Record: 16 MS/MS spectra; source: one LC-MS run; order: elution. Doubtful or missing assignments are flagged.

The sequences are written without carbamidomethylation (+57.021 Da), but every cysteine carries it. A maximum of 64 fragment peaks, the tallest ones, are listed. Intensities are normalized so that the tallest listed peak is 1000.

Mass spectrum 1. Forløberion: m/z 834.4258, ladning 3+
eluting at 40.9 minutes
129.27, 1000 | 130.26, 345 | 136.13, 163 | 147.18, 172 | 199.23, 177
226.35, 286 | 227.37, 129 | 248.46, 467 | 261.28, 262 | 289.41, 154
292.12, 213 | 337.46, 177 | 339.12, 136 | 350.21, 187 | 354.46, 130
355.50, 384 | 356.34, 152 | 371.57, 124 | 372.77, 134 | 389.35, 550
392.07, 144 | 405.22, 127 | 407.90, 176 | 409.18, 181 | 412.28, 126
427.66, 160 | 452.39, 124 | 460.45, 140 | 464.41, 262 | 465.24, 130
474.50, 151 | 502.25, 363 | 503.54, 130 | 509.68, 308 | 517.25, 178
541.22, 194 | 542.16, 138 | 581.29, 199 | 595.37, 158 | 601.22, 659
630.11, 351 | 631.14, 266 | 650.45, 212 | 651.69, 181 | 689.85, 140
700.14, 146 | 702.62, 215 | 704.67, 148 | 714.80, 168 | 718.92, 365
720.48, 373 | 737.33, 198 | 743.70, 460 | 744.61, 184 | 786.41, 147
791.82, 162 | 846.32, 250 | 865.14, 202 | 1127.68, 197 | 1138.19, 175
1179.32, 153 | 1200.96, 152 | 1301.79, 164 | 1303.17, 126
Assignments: 147.18 [y1 +K]; 248.46 [y2 +T]; 464.41 [y4 +SE]; 650.45 [y6 +AD]; 846.32 [y8 +PV]; 601.22 [y11++ +PEK]; 1138.19 [y20++]; 791.82 [y21+++ +P]; 226.35 [b2 +KP]; 389.35 [b3 +Y]; 517.25 [b4 +Q]; 743.70 [b6 +LI]; 407.90 [b7++ +A]; 129.27 [y1-H2O]; 136.13 [Imm-Y]; 744.61 [b6 M+1]
Assignment: KPYQLIAQDNEPEKPVADSETK selected as M+1
Confidence: probable
Elemental formula: C109H174N28O39; Theoretical neutral mass: 2499.2493 Da; Taxon: Mus musculus; Neutral mass: 2500.256 Da (M+1 peak)

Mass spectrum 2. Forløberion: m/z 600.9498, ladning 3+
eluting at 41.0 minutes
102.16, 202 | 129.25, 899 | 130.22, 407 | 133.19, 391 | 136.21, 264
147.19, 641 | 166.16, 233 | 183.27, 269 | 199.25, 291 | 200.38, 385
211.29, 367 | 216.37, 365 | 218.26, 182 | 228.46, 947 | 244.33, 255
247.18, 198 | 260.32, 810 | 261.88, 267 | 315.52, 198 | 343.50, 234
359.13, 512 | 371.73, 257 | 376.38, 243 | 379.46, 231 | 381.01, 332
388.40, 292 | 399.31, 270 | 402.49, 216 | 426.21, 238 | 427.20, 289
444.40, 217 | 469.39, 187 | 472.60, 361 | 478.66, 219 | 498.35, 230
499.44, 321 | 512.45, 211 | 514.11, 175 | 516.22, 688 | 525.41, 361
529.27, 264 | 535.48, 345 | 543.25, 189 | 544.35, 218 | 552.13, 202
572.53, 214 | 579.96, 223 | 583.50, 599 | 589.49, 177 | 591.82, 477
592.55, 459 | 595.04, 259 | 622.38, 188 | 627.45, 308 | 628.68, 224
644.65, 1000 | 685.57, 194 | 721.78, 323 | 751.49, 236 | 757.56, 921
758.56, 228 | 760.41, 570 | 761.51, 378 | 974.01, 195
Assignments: 147.19 [y1 +K]; 260.32 [y2 +L]; 359.13 [y3 +V]; 472.60 [y4 +L]; 760.41 [y6 +CQ]; 381.01 [y6++]; 525.41 [y8++ +CE]; 216.37 [b2 +SK]; 379.46 [b3 +Y]; 622.38 [b5 +EN]; 751.49 [b6 +E]; 376.38 [b6++]; 721.78 [b11++]; 129.25 [y1-H2O]; 199.25 [b2-NH3]; 595.04 [p-H2O+++]; 136.21 [Imm-Y]
Assignment: SKYENECECQLVLK selected as M+1
Confidence: secure
Elemental formula: C75H122N20O27S2; Theoretical neutral mass: 1798.8230 Da; Neutral mass: 1799.828 Da (M+1 peak)

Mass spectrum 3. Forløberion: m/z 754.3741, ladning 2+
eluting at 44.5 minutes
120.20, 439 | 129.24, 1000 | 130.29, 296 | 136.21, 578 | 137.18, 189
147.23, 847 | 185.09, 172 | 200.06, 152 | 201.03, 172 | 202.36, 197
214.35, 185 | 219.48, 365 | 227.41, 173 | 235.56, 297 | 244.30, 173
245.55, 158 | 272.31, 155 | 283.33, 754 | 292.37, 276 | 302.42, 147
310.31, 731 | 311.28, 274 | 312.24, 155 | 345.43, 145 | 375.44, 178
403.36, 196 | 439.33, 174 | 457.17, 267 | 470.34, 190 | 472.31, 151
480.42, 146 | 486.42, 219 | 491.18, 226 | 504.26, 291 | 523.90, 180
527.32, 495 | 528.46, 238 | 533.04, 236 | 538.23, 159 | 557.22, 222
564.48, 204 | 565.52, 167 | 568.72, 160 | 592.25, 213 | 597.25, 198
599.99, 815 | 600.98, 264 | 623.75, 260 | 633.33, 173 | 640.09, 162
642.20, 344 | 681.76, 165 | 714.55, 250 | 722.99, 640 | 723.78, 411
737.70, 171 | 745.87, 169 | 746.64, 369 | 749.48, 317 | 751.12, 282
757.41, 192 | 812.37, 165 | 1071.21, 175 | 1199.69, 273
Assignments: no ion series assigned
Assignment: unassigned
Neutral mass: 1506.734 Da

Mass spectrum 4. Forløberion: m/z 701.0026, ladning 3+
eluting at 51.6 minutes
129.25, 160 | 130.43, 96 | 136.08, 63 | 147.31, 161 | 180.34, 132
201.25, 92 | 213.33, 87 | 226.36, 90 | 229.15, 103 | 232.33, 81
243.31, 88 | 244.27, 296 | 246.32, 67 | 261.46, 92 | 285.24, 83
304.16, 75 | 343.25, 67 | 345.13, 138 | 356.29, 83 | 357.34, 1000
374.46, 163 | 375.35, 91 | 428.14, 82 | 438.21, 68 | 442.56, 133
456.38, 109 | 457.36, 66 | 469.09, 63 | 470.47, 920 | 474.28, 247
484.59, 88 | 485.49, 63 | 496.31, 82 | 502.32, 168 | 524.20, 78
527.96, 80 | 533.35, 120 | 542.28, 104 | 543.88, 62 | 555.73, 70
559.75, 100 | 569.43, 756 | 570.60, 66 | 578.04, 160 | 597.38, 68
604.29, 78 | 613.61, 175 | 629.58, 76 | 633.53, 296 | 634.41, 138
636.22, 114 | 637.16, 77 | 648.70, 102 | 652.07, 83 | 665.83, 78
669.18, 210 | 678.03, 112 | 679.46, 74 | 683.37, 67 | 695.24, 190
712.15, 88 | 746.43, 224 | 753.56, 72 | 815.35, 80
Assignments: 147.31 [y1 +K]; 246.32 [y2 +V]; 374.46 [y3 +Q]; 502.32 [y4 +Q]; 633.53 [y5 +M]; 746.43 [y6 +L]; 243.31 [b2 +KN]; 496.31 [b5 +PGV]; 129.25 [y1-H2O]; 357.34 [y3-NH3]; 226.36 [b2-NH3]; 569.43 [b12-H2O++]; 695.24 [p-H2O+++]; 634.41 [y5 M+1]
Assignment: KNPGVGN(+0.98)GDDEAAELMQQVK
Confidence: favoured
Runners-up: KNPGVGNGDDEAAELMQQVK selected as M+1 - outside chance
Taxon: Mus musculus; Neutral mass: 2099.986 Da

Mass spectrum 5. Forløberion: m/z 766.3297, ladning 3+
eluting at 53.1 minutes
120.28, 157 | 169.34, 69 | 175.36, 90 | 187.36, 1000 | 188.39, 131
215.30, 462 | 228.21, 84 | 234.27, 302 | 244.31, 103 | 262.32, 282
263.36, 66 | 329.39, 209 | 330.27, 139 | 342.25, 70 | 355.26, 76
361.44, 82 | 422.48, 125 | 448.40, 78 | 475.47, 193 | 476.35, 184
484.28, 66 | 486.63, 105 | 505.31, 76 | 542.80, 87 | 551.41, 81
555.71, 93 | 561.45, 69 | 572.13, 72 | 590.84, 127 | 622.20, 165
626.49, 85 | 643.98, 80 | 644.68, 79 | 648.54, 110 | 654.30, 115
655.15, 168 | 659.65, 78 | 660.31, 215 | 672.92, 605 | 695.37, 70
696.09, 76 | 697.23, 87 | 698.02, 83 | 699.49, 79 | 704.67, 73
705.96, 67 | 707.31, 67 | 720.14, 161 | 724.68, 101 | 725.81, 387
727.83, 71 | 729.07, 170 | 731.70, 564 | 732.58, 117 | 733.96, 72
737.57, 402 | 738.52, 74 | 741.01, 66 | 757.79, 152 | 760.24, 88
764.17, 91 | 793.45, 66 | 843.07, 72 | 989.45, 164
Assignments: no ion series assigned
Assignment: unassigned
Neutral mass: 2295.967 Da

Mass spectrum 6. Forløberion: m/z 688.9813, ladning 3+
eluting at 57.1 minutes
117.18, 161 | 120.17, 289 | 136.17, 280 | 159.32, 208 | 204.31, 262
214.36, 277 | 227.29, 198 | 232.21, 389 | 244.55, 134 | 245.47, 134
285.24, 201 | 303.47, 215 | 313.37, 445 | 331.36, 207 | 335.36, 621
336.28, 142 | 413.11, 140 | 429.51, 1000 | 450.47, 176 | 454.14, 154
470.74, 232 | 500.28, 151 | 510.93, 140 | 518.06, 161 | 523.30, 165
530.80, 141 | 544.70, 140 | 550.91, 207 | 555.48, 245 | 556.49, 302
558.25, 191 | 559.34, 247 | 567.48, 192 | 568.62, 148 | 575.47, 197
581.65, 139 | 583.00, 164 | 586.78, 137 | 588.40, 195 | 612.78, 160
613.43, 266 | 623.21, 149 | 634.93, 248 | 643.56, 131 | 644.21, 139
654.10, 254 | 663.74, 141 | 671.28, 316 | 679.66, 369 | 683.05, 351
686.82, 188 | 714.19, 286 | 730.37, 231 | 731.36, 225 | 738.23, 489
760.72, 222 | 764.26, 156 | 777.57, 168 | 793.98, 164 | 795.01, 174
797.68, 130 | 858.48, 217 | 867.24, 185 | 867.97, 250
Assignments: 335.36 [y2 +CR]; 613.43 [y4 +YD]; 643.56 [y9++]; 793.98 [y12++ +LTS]; 232.21 [b3 +SGS]; 331.36 [b4 +V]; 313.37 [b4-H2O]; 117.18 [a2]; 204.31 [a3]; 429.51 [y9+++ or y6++]; 683.05 [p-H2O+++]; 120.17 [Imm-F]; 136.17 [Imm-Y]
Assignment: SGSVFLTSHQYPFYDCR selected as M+1
Confidence: probable
Elemental formula: C93H130N24O28S; Theoretical neutral mass: 2062.9207 Da; Neutral mass: 2063.922 Da (M+1 peak)

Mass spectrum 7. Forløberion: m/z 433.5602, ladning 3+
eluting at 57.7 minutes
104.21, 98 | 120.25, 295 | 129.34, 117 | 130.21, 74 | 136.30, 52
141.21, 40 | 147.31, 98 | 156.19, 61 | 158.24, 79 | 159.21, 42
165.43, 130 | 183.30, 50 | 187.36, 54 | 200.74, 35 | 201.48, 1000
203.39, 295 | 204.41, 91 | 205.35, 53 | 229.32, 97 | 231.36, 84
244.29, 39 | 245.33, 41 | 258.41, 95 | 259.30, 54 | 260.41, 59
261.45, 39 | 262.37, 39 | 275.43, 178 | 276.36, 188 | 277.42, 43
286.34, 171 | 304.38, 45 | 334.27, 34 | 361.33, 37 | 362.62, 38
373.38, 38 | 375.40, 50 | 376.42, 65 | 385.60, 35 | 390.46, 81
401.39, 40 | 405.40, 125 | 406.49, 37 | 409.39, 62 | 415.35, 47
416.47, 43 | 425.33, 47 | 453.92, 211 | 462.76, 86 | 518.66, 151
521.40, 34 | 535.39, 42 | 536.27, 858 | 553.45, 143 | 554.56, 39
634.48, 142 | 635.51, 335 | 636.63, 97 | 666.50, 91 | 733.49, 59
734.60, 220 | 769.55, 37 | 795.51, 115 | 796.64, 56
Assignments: 147.31 [y1 +K]; 275.43 [y2 +K]; 390.46 [y3 +D]; 553.45 [y4 +Y]; 666.50 [y5 +I]; 795.51 [y6 +E]; 536.27 [y8++ +FQ]; 229.32 [b2 +DI]; 376.42 [b3 +F]; 258.41 [y2-NH3]; 373.38 [y3-NH3]; 535.39 [y4-H2O]; 120.25 [Imm-F]; 136.30 [Imm-Y]; 554.56 [y4 M+1]; 796.64 [y6 M+1]
Assignment: DIFQEIYDKK
Confidence: probable
Elemental formula: C60H91N13O19; Theoretical neutral mass: 1297.6554 Da; Neutral mass: 1297.659 Da

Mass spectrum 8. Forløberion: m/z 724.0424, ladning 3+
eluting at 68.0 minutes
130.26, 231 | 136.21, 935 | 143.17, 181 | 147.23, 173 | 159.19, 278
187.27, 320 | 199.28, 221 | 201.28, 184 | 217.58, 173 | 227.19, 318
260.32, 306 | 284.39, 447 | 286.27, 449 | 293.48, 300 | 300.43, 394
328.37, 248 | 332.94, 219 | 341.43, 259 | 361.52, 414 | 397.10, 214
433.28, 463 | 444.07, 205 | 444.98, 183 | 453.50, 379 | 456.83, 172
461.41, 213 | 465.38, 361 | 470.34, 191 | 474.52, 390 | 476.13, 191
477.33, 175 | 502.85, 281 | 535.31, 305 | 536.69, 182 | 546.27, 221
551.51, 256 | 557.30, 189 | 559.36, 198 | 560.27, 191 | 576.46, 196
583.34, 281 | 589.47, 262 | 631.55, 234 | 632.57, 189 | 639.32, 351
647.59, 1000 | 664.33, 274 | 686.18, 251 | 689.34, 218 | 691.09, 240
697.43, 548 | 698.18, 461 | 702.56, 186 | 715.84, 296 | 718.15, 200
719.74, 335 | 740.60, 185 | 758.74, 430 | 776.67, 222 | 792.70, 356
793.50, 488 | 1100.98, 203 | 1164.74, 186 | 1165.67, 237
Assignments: 147.23 [y1 +K]; 260.32 [y2 +L]; 361.52 [y3 +T]; 589.47 [y5 +LD]; 793.50 [y7 +GF]; 1165.67 [y10 +EDQ]; 583.34 [y10++]; 664.33 [b6]; 332.94 [b6++]; 792.70 [b7 +Q]; 397.10 [b7++]; 453.50 [b8++ +L]; 502.85 [b9++ +V]; 130.26 [y1-NH3]; 776.67 [y7-NH3]; 576.46 [b5-NH3]; 461.41 [b4-H2O or y8++]; 689.34 [b12++ or y12++]
Assignment: LHDINAQLVEDQGFLDTLK selected as M+1
Confidence: probable
Elemental formula: C96H153N25O32; Theoretical neutral mass: 2168.1113 Da; Taxon: Mus musculus; Neutral mass: 2169.105 Da (M+1 peak)

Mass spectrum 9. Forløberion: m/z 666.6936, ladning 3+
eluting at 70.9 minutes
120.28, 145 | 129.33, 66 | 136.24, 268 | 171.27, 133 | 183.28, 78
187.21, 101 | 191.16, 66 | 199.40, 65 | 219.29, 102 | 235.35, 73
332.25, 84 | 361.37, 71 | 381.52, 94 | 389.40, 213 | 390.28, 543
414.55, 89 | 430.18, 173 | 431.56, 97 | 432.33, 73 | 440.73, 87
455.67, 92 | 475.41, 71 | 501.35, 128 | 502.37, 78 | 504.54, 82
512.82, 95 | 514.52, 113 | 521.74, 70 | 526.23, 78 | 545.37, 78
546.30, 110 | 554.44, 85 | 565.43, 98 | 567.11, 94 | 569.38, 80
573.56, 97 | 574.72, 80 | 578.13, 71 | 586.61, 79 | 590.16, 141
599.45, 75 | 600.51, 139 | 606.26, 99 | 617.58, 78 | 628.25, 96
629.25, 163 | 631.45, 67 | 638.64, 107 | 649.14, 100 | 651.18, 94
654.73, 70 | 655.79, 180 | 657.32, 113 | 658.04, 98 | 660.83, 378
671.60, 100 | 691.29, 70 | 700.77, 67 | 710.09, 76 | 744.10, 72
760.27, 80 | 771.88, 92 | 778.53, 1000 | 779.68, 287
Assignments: no ion series assigned
Assignment: no reliable match
Neutral mass: 1997.059 Da

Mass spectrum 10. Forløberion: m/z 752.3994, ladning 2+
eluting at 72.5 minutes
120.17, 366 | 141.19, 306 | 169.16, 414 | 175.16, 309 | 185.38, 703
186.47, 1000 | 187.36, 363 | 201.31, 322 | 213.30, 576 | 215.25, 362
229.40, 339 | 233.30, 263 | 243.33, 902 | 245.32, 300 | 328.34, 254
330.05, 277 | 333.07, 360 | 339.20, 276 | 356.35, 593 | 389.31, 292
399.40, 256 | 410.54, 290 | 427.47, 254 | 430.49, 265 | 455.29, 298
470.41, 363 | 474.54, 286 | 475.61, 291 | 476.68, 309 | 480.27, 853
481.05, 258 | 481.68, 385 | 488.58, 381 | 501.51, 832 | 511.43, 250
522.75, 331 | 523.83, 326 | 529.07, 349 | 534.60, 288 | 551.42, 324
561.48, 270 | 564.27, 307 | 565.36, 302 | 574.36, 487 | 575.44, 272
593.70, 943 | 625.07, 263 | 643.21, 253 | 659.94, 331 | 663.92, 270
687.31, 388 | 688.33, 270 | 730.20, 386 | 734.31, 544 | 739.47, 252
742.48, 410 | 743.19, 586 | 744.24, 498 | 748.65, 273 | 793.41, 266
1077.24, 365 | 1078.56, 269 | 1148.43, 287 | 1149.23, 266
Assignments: 175.16 [y1 +R]; 659.94 [y12++]; 243.33 [b3 +NAG]; 356.35 [b4 +L]; 427.47 [b5 +A]; 574.36 [b6 +F]; 687.31 [b7 +I]; 169.16 [b2-NH3]; 339.20 [b4-NH3]; 215.25 [a3]; 328.34 [a4]; 399.40 [a5]; 743.19 [p-H2O++]; 120.17 [Imm-F]
Assignment: NAGLAFIELVN(+0.98)EGR
Confidence: uncertain
Neutral mass: 1502.784 Da

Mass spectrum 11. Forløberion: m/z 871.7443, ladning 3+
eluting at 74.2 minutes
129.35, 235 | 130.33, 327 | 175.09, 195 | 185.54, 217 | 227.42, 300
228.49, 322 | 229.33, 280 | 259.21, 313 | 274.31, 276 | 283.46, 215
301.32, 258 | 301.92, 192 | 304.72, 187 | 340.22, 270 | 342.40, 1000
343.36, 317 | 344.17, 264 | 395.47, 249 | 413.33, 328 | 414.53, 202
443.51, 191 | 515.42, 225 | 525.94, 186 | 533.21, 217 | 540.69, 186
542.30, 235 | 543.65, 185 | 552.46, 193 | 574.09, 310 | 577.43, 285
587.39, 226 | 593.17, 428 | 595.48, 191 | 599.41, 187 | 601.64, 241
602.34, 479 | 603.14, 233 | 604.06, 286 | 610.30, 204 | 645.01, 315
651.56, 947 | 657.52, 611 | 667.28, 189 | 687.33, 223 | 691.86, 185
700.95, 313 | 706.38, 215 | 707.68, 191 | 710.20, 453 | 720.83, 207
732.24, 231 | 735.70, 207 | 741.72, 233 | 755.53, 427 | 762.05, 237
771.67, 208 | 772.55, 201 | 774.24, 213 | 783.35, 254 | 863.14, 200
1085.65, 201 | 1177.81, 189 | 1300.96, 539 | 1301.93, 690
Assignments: no ion series assigned
Assignment: no peptide assigned
Neutral mass: 2612.211 Da

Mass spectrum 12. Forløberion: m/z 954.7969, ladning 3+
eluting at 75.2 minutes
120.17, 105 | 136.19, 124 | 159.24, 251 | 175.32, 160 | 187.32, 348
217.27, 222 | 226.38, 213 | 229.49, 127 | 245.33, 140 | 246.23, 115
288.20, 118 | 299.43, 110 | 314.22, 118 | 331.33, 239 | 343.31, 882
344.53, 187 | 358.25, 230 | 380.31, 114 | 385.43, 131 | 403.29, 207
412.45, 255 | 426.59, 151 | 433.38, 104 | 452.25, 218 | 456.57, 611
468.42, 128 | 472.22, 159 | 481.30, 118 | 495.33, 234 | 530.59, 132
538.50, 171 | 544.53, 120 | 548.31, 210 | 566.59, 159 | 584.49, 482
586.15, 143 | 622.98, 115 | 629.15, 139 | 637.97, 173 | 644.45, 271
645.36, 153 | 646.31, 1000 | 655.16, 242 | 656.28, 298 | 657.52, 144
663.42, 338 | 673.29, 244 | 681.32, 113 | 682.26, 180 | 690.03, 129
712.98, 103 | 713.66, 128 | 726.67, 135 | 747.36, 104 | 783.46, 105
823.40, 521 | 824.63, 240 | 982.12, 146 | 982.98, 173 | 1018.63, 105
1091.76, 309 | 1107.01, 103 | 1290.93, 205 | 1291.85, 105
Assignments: 175.32 [y1 +R]; 343.31 [y3 +PA]; 456.57 [y4 +L]; 584.49 [y5 +Q]; 726.67 [y7 +AA]; 823.40 [y8 +P]; 412.45 [y8++]; 646.31 [y12++]; 690.03 [y13++ +S]; 747.36 [y14++ +N]; 982.98 [y18++]; 1091.76 [y20++ +FA]; 187.32 [b2 +SV]; 288.20 [b3 +T]; 403.29 [b4 +D]; 681.32 [b6 +YD]; 548.31 [b5-H2O]; 663.42 [b6-H2O]; 159.24 [a2]; 120.17 [Imm-F]; 136.19 [Imm-Y]
Assignment: SVTDYDFAPFLNNSPQQN(+0.98)PAAQLPAR
Confidence: uncertain
Runners-up: SVTDYDFAPFLNNSPQQ(+0.98)NPAAQLPAR - outside chance; SVTDYDFAPFLNNSPQ(+0.98)QNPAAQLPAR - outside chance
Taxon: Mus musculus; Neutral mass: 2861.369 Da

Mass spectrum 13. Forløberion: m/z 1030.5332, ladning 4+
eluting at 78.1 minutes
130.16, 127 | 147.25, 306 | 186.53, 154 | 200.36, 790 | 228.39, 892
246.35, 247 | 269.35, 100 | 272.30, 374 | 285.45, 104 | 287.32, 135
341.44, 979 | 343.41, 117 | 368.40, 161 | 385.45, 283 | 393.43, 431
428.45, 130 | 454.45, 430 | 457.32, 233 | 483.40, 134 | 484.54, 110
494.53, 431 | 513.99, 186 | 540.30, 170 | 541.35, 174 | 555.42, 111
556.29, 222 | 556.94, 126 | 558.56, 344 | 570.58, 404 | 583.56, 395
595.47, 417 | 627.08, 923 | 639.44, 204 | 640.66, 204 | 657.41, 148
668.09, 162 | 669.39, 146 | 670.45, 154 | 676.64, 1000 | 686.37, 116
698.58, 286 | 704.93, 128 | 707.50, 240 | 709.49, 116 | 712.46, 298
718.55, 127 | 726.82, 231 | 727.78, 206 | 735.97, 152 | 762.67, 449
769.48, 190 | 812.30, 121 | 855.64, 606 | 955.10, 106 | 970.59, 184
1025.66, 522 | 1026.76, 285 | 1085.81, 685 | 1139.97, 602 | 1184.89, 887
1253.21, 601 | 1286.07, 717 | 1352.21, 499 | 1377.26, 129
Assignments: 147.25 [y1 +K]; 186.53 [b3++ +RLT]; 712.46 [b7]; 457.32 [b9++ +SN]; 970.59 [b10 +G]; 130.16 [y1-NH3]; 343.41 [a3]; 1025.66 [p-H2O++++]
Assignment: RLTINGGSNGGLLVAACANQRPDLFGCVIAQVGVMDMLK selected as M+3
Confidence: uncertain
Neutral mass: 4118.104 Da (M+3 peak)

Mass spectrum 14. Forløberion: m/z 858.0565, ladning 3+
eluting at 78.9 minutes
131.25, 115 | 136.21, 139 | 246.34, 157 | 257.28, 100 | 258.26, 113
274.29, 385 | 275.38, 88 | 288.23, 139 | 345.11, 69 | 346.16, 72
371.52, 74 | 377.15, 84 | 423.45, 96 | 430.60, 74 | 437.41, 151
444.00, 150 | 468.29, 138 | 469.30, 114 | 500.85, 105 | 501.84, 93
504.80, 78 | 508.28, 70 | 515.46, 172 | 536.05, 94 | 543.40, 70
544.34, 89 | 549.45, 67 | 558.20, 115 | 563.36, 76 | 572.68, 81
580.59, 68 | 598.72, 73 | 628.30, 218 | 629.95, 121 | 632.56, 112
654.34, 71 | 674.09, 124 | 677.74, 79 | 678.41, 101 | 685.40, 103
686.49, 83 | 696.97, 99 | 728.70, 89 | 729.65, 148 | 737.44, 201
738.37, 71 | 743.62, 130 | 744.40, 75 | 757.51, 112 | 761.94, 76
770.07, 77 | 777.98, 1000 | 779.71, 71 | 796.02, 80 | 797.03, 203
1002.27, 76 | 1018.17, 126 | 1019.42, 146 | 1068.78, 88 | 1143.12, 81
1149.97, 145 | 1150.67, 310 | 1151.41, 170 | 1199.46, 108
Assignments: no ion series assigned
Assignment: no confident match
Neutral mass: 2571.148 Da

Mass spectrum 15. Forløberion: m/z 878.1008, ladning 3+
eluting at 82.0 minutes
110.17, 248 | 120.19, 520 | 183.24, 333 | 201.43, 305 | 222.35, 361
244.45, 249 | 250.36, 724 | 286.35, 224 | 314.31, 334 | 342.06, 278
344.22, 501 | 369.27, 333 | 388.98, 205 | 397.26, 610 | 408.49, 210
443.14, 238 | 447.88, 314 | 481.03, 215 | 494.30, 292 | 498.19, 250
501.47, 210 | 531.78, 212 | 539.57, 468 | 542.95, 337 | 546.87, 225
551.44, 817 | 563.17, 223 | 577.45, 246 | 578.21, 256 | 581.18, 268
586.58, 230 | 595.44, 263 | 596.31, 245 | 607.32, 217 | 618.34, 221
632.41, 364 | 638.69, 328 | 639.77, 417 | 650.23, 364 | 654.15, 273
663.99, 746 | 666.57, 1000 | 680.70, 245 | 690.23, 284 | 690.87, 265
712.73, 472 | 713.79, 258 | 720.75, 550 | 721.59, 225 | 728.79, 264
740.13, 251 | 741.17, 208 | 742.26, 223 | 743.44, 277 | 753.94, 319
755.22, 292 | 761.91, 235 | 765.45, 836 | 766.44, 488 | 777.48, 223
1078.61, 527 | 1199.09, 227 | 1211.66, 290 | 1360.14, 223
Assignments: 551.44 [y5]; 666.57 [y6 +D]; 765.45 [y7 +V]; 447.88 [y8++ +E]; 1078.61 [y10 +AL]; 344.22 [b3 +IDD]; 110.17 [Imm-H]; 120.19 [Imm-F]; 766.44 [y7 M+1]
Assignment: IDDFIHSLEQ(+0.98)QNIALEVDAFGTR
Confidence: outside chance
Runners-up: IDDFIHSLEQQN(+0.98)IALEVDAFGTR - outside chance; IDDFIHSLEQQ(+0.98)NIALEVDAFGTR - outside chance; IDDFIHSLEQQNIALEVDAFGTR selected as M+1 - outside chance
Neutral mass: 2631.281 Da

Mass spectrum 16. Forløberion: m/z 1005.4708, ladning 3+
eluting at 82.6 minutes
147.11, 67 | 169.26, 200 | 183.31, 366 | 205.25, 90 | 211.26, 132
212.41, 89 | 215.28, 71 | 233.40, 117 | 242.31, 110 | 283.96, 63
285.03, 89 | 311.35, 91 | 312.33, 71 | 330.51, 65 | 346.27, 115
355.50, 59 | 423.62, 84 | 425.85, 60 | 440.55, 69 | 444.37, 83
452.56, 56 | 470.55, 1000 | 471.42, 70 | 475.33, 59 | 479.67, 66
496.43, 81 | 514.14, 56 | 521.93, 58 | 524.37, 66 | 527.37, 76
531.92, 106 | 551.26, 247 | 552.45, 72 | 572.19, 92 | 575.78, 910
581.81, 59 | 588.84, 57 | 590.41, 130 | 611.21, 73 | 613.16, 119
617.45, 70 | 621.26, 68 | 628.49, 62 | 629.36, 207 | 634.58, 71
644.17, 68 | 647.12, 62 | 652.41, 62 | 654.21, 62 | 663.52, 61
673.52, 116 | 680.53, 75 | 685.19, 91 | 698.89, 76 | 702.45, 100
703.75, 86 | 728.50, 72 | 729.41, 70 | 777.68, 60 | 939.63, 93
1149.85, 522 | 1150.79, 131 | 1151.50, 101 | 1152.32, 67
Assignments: 147.11 [y1 +K]; 444.37 [y4 +AIL]; 629.36 [y6 +NA]; 728.50 [y7 +V]; 939.63 [y9 +PN]; 470.55 [y9++]; 1149.85 [y11 +PL]; 575.78 [y11++]; 673.52 [y13++ +PV]; 233.40 [b2 +TM]; 346.27 [b3 +L]; 475.33 [b4 +E]; 590.41 [b5 +D]; 777.68 [b14++]; 242.31 [y2-H2O]; 215.28 [b2-H2O]; 205.25 [a2]; 1150.79 [y11 M+1]
Assignment: TMLEDLGM(+15.99)DDEGDDDPVPLPNVNAAILK selected as M+1
Confidence: favoured
Runners-up: TMLEDLGM(+15.99)DDEGDDDPVPLPN(+0.98)VNAAILK - outside chance
Neutral mass: 3013.391 Da (M+1 peak)

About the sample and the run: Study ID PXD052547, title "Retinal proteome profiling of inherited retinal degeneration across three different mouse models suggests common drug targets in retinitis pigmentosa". The sample was taken from Mus musculus. Sample details: material: retina; genotype: RhoP23H/WT heterozygous; health: retinitis pigmentosa model (autosomal dominant). Digested with trypsin. Tandem mass spectra were obtained on Orbitrap Fusion Lumos by means of HCD fragmentation. The fragment scans are low resolution (about ±0.5 m/z).